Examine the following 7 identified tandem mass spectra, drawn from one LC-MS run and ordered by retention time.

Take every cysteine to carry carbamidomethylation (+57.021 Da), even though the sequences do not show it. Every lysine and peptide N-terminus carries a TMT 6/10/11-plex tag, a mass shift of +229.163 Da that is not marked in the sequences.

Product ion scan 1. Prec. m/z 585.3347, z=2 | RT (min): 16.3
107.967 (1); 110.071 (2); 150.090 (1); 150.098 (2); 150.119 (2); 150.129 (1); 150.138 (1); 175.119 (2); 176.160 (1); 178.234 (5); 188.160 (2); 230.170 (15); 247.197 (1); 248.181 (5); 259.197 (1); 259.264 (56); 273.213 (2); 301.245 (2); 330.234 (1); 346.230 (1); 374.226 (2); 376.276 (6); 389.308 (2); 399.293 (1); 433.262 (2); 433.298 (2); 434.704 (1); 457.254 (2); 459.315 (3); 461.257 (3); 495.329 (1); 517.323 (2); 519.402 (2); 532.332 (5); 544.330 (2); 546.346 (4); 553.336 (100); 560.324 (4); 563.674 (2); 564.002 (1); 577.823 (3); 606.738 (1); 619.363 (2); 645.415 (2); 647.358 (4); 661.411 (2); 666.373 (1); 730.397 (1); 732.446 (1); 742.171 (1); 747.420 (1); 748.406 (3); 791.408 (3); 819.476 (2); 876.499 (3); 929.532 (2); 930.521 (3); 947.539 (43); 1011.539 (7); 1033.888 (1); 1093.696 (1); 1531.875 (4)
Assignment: GSSVSM(ox)K
Confidence in the match: 0.90
Backbone bonds with an ion: 5 of 6 | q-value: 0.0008 | Neutral mass: 1168.655 Da
Assignments: 553.336: precursor-CH4SO 2+; 230.170: cleaved tag; 376.276: y1; 532.332: a4; 647.358: b5; 546.346: y3-CH4SO; 560.324: b4; 459.315: y2-CH4SO; 461.257: b3; 619.363: a5; 433.262: a3; 819.476: y6-CH4SO; 645.415: y4-CH4SO; 374.226: b2; 346.230: a2; 259.197: a1; 730.397: b6-CH4SO; 732.446: y5-CH4SO

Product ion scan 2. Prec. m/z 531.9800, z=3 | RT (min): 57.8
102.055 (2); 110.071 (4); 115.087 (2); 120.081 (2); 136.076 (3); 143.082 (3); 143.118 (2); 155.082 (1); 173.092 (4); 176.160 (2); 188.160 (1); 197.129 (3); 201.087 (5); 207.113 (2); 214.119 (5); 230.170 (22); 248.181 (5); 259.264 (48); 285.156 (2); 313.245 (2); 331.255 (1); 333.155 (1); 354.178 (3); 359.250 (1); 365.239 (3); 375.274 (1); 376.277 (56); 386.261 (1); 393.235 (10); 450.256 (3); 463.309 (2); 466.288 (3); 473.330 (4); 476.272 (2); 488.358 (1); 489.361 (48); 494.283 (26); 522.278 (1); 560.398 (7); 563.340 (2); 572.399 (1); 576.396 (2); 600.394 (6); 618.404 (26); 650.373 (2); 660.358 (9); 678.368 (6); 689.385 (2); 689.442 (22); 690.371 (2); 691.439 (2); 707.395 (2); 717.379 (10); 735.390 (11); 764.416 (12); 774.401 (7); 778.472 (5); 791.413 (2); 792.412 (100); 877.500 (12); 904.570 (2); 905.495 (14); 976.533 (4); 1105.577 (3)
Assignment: YTPSGGLAELK
Confidence in the match: 0.99
Backbone bonds with an ion: 9 of 10 | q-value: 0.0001 | Neutral mass: 1592.918 Da
Assignments: 792.412: b6; 376.277: y1; 489.361: y2; 494.283: b2; 618.404: y3; 230.170: cleaved tag; 689.442: y4; 905.495: b7; 877.500: a7; 764.416: a6; 735.390: b5; 717.379: b5-H2O; 393.235: b1; 660.358: b4-H2O; 774.401: b6-H2O; 600.394: y3-H2O; 678.368: b4; 201.087: AE internal; 173.092: AE-CO internal; 976.533: b8; 1105.577: b9; 136.076: imm(Y); 466.288: a2; 365.239: a1; 650.373: a4; 476.272: b2-H2O; 102.055: imm(E); 563.340: a3; 707.395: a5; 359.250: y1-NH3

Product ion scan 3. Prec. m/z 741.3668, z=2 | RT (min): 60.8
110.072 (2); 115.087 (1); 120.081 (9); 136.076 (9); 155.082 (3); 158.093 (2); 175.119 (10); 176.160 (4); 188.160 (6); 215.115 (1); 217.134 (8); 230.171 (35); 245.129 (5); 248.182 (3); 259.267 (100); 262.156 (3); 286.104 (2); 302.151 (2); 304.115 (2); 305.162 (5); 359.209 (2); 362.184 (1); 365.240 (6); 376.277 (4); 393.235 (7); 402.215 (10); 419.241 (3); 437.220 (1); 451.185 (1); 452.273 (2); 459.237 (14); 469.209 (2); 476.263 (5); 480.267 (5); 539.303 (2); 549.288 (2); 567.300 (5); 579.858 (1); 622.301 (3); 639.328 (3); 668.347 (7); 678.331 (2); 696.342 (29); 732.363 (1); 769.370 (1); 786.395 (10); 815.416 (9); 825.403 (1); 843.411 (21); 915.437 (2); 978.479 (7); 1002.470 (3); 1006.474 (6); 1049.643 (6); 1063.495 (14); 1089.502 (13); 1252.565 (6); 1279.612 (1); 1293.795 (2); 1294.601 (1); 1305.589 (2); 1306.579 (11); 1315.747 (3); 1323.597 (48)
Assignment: YSSEFYGPFR
Confidence in the match: 0.99
Backbone bonds with an ion: 8 of 9 | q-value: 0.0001 | Neutral mass: 1480.719 Da
Assignments: 230.171: cleaved tag; 696.342: b4; 843.411: b5; 1063.495: b7; 459.237: y4-NH3; 1089.502: y9; 786.395: y6; 402.215: y3-NH3; 175.119: y1; 120.081: imm(F); 136.076: imm(Y); 815.416: a5; 217.134: PF-CO internal; 668.347: a4; 978.479: a6; 393.235: b1; 365.240: a1; 1006.474: b6; 476.263: y4; 245.129: PF internal; 567.300: b3; 480.267: b2; 305.162: y2-NH3; 639.328: y5; 155.082: GP internal; 1002.470: y8; 622.301: y5-NH3; 419.241: y3; 158.093: y1-NH3; 678.331: b4-H2O; 549.288: b3-H2O; 452.273: a2; 304.115: SSE internal; 302.151: GPF internal; 286.104: SSE-H2O internal; 915.437: y7; 539.303: a3; 451.185: SSEF internal; 825.403: b5-H2O; 769.370: y6-NH3; 732.363: precursor-H2O 2+

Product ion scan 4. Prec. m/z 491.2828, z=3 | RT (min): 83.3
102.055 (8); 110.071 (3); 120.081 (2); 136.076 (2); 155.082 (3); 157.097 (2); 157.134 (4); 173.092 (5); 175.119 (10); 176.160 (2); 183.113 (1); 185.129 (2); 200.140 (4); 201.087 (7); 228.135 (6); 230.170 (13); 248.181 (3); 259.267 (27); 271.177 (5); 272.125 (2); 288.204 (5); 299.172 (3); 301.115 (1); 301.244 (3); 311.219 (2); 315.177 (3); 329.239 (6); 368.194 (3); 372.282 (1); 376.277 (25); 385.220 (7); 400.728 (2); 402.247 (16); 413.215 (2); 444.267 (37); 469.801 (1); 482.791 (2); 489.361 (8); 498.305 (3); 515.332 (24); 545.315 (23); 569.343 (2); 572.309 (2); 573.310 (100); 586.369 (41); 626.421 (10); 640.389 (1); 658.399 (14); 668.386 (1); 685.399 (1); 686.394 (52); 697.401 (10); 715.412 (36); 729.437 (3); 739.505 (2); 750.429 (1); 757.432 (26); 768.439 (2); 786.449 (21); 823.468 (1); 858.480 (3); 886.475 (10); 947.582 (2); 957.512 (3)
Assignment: VDELAEALNLR
Confidence in the match: 0.99
Backbone bonds with an ion: 10 of 10 | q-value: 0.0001 | Neutral mass: 1470.827 Da
Assignments: 573.310: b3; 686.394: b4; 586.369: y5; 444.267: b2; 715.412: y6; 757.432: b5; 515.332: y4; 545.315: a3; 786.449: y7; 402.247: y3; 658.399: a4; 230.170: cleaved tag; 175.119: y1; 886.475: b6; 697.401: y6-H2O; 102.055: imm(E); 385.220: y3-NH3; 201.087: AE internal; 228.135: LN internal; 329.239: b1; 288.204: y2; 271.177: y2-NH3; 173.092: AE-CO internal; 200.140: LN-CO internal; 157.134: LA-CO internal; 729.437: a5; 299.172: ALN internal; 301.244: a1; 498.305: y4-NH3; 858.480: a6; 957.512: b7; 768.439: y7-H2O; 572.309: y10 2+; 272.125: AEA internal; 185.129: LA internal; 569.343: y5-NH3; 668.386: b4-H2O

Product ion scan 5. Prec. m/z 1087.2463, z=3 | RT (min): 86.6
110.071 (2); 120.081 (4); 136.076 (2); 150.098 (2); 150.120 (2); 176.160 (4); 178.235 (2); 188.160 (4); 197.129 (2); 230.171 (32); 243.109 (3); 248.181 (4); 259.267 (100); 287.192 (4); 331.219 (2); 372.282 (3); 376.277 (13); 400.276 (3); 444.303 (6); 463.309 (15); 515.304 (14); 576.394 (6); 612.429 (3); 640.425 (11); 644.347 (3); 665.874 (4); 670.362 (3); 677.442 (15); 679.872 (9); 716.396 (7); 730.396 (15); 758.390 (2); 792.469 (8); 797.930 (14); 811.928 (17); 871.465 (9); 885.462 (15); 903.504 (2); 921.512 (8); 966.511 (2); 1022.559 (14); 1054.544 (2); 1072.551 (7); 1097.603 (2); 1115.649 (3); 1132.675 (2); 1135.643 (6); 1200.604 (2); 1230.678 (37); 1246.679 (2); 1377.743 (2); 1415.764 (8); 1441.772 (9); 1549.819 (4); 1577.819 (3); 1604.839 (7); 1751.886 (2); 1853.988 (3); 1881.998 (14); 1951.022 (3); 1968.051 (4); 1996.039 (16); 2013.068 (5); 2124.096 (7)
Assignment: GIDENKDQTYFLNQLTEDTLSK
Confidence in the match: 0.99
Backbone bonds with an ion: 20 of 21 | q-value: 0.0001 | Neutral mass: 3258.717 Da
Assignments: 1230.678: b7; 230.171: cleaved tag; 811.928: b10 2+; 463.309: y2; 730.396: b9 2+; 677.442: y4; 885.462: b11 2+; 515.304: b3; 1022.559: y7; 376.277: y1; 1441.772: b9-H2O; 679.872: b8 2+; 792.469: y5; 921.512: y6; 1604.839: b10-H2O; 576.394: y3; 1135.643: y8; 287.192: b1; 120.081: imm(F); 400.276: b2; 372.282: a2; 644.347: b4; 1115.649: b6; 243.109: NQ internal; 1377.743: y10; 1054.544: b14-NH3 2+; 136.076: imm(Y); 903.504: y6-H2O; 1246.679: y9-NH3; 758.390: b5

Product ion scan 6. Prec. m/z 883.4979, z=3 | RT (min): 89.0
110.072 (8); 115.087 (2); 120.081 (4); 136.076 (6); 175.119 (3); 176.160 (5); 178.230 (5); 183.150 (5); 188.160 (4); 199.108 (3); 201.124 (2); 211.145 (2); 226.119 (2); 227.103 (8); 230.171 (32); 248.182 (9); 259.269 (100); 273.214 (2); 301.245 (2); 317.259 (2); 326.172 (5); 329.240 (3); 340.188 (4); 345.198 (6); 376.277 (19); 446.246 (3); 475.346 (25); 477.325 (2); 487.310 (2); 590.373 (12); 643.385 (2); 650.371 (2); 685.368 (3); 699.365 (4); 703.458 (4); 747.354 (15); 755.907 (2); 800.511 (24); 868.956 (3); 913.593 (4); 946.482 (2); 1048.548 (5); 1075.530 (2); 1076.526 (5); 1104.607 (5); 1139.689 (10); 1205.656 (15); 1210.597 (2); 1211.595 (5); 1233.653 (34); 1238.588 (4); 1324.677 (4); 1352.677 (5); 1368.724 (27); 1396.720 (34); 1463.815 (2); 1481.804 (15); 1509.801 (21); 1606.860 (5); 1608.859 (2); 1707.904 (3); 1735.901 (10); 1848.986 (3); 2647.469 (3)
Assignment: DTWDKEYLPELPIDVK
Confidence in the match: 0.99
Backbone bonds with an ion: 14 of 15 | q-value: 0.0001 | Neutral mass: 2647.472 Da
Assignments: 1396.720: b7; 1233.653: b6; 230.171: cleaved tag; 1368.724: a7; 475.346: y2; 800.511: y5; 1509.801: b8; 376.277: y1; 1481.804: a8; 747.354: b4; 1205.656: a6; 590.373: y3; 1735.901: b10; 1139.689: y8; 227.103: PE internal; 345.198: b1; 136.076: imm(Y); 326.172: PID internal; 1104.607: b5; 1606.860: b9; 183.150: LP-CO internal; 340.188: LPE internal; 913.593: y6; 703.458: y4; 1707.904: a10; 446.246: b2; 199.108: PE-CO internal; 1848.986: b11; 650.371: KEY internal; 211.145: LP internal; 487.310: KE internal

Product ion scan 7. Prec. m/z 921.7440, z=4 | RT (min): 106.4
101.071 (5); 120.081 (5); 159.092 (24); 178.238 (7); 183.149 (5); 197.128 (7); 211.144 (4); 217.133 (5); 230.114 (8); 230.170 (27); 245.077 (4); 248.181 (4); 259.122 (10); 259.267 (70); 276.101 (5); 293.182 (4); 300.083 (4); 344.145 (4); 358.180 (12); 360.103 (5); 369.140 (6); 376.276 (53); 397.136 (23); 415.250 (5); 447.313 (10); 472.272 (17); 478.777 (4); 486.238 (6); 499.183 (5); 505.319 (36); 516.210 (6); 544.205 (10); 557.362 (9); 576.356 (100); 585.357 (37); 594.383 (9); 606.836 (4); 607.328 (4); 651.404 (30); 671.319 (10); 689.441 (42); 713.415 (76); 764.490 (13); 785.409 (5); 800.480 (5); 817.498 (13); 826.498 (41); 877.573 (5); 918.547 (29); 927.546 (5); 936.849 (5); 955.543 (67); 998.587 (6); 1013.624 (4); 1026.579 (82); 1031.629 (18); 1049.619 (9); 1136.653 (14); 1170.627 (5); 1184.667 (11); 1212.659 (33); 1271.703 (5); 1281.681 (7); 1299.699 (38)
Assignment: GQGIQLEAWSPLM(ox)QGQLLDNEVLTQIAEK
Confidence in the match: 0.90
Backbone bonds with an ion: 16 of 28 | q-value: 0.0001 | Neutral mass: 3682.947 Da
Assignments: 576.356: y3; 1026.579: b8; 713.415: b5; 955.543: b7; 376.276: y1; 689.441: y4; 826.498: b6; 1299.699: b10; 585.357: b4; 505.319: y2; 1212.659: b9; 918.547: y6; 230.170: cleaved tag; 159.092: imm(W); 1031.629: y7; 472.272: b3; 817.498: y5; 358.180: PLM(ox) internal; 1184.667: a9; 671.319: PLM(ox)QGQ internal; 557.362: a4; 230.114: TQ internal; 1281.681: b10-H2O; 486.238: PLM(ox)Q internal; 998.587: a8; 1271.703: a10; 927.546: a7; 800.480: y5-NH3; 276.101: M(ox)Q internal; 101.071: imm(Q); 415.250: b2; 183.149: PL-CO internal; 1013.624: y7-H2O; 211.144: PL internal

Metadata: Species of origin: Bacillus subtilis PY79. Sample conditions: strain: PY79; material: mature spores; extract: high pH reversed-phase peptide fraction; fraction: 4. Protease used: trypsin. The mass spectrometer was Orbitrap Fusion.